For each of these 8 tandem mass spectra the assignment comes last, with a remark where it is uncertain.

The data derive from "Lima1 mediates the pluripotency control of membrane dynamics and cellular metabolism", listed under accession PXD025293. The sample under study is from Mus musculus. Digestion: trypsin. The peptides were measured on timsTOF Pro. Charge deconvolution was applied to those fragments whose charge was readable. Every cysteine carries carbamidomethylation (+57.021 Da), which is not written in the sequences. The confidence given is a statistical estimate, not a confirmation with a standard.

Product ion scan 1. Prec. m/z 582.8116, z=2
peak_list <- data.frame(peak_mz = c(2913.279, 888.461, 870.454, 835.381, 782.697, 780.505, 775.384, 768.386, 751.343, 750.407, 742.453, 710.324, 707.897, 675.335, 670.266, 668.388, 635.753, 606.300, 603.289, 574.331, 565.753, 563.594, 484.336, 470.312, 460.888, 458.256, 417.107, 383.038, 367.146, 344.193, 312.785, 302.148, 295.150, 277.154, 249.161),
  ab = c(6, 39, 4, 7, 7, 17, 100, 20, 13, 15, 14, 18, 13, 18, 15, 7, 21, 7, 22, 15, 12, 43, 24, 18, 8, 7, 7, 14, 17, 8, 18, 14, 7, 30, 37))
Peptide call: LYLTAQYHR (tentative, 60%) / none of these (tentative, 40%)
Fragment ions: y6+ at 775.384 | y7+ at 888.461 | a2+ at 249.161 | b2+ at 277.154 | y4+ at 603.289 | y4++ at 302.148 | y2-NH3+ at 295.150 | y7-H2O+ at 870.454

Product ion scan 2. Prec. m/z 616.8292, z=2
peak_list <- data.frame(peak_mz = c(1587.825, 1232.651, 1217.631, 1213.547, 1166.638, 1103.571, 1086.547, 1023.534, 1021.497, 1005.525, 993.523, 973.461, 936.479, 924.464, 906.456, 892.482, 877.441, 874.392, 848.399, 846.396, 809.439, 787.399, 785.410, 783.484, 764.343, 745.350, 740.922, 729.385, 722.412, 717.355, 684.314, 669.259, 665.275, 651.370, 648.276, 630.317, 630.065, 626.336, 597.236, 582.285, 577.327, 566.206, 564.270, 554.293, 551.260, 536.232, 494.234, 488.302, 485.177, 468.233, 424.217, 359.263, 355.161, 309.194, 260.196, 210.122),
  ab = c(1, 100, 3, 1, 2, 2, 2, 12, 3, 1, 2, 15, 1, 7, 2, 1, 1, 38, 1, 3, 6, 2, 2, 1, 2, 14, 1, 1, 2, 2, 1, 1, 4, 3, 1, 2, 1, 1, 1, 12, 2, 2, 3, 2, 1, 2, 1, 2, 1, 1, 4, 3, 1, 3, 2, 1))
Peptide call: no peptide assigned

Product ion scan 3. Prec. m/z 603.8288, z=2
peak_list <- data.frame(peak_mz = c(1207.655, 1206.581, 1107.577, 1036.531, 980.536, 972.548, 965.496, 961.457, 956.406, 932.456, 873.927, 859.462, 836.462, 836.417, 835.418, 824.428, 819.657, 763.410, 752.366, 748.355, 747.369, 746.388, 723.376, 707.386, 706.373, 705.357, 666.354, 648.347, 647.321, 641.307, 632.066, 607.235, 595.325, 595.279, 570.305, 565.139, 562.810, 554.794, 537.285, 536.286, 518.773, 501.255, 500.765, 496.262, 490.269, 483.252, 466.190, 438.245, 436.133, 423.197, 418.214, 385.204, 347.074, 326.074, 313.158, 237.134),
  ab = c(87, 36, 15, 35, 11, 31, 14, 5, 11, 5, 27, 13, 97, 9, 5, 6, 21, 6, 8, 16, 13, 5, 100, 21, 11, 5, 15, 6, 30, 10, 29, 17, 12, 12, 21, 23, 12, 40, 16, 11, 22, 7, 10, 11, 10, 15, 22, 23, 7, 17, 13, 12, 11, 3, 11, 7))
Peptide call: VAAELGLDHPGK (firm, 99%)
Molecular formula: C53H87N15O17
Theoretical neutral mass: 1205.6404 Da
Cleavages seen: 7 of 11
Fragment ions: y7+ at 723.376 | y8+ at 836.462 | y10+ at 1036.531 | y4+ at 438.245 | y10++ at 518.773 | GLDH internal at 423.197 | y9++ at 483.252 | y11+ at 1107.577 | y6+ at 666.354 | y9+ at 965.496 | AAEL internal at 385.204 | y6-H2O+ at 648.347

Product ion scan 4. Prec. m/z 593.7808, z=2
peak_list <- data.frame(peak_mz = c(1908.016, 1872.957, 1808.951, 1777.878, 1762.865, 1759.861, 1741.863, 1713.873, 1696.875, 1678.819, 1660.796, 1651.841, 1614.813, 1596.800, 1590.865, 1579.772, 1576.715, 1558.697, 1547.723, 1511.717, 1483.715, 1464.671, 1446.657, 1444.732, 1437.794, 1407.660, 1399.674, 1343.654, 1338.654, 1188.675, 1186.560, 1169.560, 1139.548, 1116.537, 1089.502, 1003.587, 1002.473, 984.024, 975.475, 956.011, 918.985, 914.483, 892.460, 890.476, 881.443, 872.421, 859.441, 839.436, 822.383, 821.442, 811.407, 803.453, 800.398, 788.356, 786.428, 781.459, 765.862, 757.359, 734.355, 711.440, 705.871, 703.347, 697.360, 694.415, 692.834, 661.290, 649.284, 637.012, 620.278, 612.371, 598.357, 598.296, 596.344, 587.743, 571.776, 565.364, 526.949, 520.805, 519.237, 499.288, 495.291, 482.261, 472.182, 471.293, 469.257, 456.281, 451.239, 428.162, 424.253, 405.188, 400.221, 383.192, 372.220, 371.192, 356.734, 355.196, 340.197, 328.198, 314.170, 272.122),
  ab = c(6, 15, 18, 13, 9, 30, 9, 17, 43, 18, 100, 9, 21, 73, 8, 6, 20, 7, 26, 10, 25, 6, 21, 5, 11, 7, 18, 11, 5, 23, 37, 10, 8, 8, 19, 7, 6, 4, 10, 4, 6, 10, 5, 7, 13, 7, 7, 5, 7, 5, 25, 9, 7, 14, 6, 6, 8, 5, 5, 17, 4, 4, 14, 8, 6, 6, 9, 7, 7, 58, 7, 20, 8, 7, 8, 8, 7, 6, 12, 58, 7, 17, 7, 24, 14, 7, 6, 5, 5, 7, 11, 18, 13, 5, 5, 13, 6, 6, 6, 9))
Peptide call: PDYNVEFFR (good, 85%) / none of these (speculative, 15%)
Molecular formula: C56H75N13O16
Theoretical neutral mass: 1185.5455 Da
Cleavages seen: 5 of 8
Fragment ions: y6+ at 811.407 | y4+ at 598.296 | y8+ at 1089.502 | y3+ at 469.257 | y5+ at 697.360 | b4-H2O+ at 472.182

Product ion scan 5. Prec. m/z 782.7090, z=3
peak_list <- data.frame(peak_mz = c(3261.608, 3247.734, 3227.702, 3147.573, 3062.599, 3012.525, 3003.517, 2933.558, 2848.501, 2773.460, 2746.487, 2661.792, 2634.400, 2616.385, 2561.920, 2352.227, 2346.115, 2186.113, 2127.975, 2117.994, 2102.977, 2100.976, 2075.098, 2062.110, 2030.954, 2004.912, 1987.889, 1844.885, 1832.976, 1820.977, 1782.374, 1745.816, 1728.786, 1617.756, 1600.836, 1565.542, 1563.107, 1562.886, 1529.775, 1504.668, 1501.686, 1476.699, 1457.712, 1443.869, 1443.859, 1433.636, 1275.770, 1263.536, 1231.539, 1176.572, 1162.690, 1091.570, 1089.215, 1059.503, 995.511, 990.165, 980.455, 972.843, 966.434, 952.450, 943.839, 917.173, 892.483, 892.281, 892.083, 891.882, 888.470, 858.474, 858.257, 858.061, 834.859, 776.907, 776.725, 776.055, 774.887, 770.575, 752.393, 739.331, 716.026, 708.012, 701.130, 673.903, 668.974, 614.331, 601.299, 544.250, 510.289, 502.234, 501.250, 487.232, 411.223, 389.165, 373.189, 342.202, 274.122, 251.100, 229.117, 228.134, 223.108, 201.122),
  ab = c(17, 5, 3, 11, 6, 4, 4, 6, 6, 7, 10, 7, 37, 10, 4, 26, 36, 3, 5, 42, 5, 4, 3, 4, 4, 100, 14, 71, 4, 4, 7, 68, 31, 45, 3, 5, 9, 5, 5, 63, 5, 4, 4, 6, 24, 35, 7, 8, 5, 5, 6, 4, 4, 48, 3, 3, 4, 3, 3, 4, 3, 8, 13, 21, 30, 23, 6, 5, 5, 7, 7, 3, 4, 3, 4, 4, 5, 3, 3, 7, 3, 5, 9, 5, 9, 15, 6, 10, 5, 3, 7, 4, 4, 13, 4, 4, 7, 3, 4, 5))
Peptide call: DILCVQIAGLCHDLGHGPFSH (firm, 99%)
Molecular formula: C102H156N30O30S2
Theoretical neutral mass: 2345.1045 Da
Cleavages seen: 11 of 20
Fragment ions: y18+ at 2004.912 | y17+ at 1844.885 | y16+ at 1745.816 | y14+ at 1504.668 | y19++ at 1059.503 | y15+ at 1617.756 | y19+ at 2117.994 | prec+ at 2346.115 | y13+ at 1433.636 | y16-NH3+ at 1728.786 | y5+ at 544.250 | y18-NH3+ at 1987.889 | b3+ at 342.202 | b4+ at 502.234 | y18+++ at 668.974 | b5+ at 601.299 | y11+ at 1263.536 | b2+ at 229.117 | LCVQ internal at 501.250 | a2+ at 201.122 | LC internal at 274.122 | y19-NH3+ at 2100.976 | LCV internal at 373.189 | y9+ at 966.434 | y4+ at 487.232 | VQ internal at 228.134

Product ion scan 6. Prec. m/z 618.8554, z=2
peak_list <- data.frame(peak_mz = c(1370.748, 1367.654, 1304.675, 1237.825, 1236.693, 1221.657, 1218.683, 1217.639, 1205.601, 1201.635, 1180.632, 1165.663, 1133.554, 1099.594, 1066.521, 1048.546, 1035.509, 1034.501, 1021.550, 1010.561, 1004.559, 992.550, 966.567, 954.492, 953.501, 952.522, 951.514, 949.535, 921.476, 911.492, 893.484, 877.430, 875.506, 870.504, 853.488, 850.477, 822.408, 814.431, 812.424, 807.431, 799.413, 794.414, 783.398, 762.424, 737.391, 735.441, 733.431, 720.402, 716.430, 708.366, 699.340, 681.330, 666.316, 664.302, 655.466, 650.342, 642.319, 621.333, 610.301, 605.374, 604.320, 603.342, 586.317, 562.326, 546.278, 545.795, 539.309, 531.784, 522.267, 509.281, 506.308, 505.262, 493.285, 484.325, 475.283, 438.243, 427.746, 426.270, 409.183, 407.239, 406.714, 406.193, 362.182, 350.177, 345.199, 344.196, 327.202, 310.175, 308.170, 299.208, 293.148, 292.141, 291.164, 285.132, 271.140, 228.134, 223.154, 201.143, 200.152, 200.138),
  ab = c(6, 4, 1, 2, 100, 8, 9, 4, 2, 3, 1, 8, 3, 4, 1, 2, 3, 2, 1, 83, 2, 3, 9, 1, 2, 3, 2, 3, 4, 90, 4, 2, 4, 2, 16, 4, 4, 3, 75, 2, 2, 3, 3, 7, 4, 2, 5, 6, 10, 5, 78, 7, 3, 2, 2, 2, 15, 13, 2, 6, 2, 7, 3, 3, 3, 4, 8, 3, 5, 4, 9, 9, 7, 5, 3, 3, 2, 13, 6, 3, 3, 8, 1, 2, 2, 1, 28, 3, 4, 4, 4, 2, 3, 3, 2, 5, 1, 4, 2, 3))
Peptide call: AAQLHLQLQSK (good, 90%)
Molecular formula: C54H93N17O16
Theoretical neutral mass: 1235.6986 Da
Cleavages seen: 8 of 10
Fragment ions: prec+ at 1236.693 | y7+ at 853.488 | y6+ at 716.430 | y8+ at 966.567 | y10+ at 1165.663 | y9-NH3++ at 539.309 | b7+ at 762.424 | b9-H2O++ at 493.285 | y5+ at 603.342 | b10++ at 545.795 | b8+ at 875.506 | y4+ at 475.283 | y5-NH3+ at 586.317 | y8-NH3+ at 949.535 | b3+ at 271.140 | y3-H2O+ at 344.196

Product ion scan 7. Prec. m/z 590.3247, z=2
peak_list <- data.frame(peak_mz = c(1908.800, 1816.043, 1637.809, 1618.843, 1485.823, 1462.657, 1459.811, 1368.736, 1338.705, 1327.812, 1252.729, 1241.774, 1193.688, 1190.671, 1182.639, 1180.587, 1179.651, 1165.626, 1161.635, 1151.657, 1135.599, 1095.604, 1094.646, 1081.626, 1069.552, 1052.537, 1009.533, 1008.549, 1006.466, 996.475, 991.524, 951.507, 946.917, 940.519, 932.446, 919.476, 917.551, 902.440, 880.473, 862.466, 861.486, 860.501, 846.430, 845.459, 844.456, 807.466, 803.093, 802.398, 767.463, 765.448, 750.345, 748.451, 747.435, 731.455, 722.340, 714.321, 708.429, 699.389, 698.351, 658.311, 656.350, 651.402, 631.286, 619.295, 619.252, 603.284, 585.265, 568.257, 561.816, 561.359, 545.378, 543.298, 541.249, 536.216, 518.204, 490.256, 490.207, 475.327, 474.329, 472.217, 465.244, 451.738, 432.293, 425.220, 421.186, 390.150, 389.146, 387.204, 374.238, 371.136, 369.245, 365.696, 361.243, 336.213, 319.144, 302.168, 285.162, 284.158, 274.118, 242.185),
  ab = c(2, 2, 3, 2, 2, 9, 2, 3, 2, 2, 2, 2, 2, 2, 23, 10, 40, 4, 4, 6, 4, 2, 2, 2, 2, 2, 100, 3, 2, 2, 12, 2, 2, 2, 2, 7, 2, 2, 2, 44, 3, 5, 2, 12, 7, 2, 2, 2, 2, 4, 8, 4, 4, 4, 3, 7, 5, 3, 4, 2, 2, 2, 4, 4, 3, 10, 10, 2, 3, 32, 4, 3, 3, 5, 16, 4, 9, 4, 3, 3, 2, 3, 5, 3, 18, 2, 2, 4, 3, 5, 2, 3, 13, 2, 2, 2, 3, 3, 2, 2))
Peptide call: GIFN[Ammonia-loss]GFSITLK (fair, 75%) / none of these (speculative, 25%)
Fragment ions: y9+ at 1009.533 | y8+ at 862.466 | y5+ at 561.359 | y3+ at 361.243 | y9-H2O+ at 991.524 | y8-H2O+ at 844.456 | y6+ at 708.429 | y7+ at 765.448 | y7-H2O+ at 747.435 | b6+ at 619.295 | y10++ at 561.816 | y4+ at 474.329 | b5+ at 472.217 | SIT-H2O internal at 284.158 | b9-H2O+ at 902.440 | y2-H2O+ at 242.185 | SIT internal at 302.168 | N[Ammonia-loss]GFS internal at 389.146

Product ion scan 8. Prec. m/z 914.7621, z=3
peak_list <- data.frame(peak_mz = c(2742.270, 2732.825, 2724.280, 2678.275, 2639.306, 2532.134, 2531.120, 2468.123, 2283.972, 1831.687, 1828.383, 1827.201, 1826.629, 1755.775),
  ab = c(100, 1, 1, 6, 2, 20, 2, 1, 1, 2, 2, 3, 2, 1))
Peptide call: PLPVESHLDHCM[Oxidation]HDHFNAEIVTK (speculative, 35%) / none of these (fair, 65%)
Fragment ions: prec+ at 2742.270 | y21+ at 2532.134